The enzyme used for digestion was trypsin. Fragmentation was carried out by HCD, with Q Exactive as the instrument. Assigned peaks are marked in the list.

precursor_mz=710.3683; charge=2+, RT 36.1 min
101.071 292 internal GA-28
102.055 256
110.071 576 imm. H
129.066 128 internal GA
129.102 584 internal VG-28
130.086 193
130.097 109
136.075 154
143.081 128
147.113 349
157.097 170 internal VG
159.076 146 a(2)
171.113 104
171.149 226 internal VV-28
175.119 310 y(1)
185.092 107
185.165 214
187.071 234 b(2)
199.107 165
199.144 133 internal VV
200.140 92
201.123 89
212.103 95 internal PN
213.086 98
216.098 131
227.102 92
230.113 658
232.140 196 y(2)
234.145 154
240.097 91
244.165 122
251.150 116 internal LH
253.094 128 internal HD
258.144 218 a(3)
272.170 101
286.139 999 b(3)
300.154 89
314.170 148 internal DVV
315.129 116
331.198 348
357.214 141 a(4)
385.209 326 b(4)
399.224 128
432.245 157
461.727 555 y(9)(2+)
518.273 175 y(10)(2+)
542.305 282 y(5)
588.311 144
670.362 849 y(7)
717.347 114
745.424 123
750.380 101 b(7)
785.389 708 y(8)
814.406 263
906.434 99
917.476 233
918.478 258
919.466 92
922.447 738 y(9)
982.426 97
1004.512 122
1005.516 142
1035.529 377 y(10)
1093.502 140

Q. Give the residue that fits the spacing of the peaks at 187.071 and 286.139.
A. Gap: 99.068 | Match: valine (V) | Residue mass: 99.068

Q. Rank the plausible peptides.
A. ADVVLHDGAPNVGR
Reliability: firm

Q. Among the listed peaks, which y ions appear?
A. y1, y2, y5, y7, y8, y9 and y10.

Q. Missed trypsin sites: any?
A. Zero.

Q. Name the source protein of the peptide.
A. Putative rRNA methyltransferase (dSpb1, Q9VXK5), residues 111 to 124.

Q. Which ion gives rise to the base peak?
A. At m/z 286.139: b(3), corresponding to the first 3 residues (ADV), charge 1+.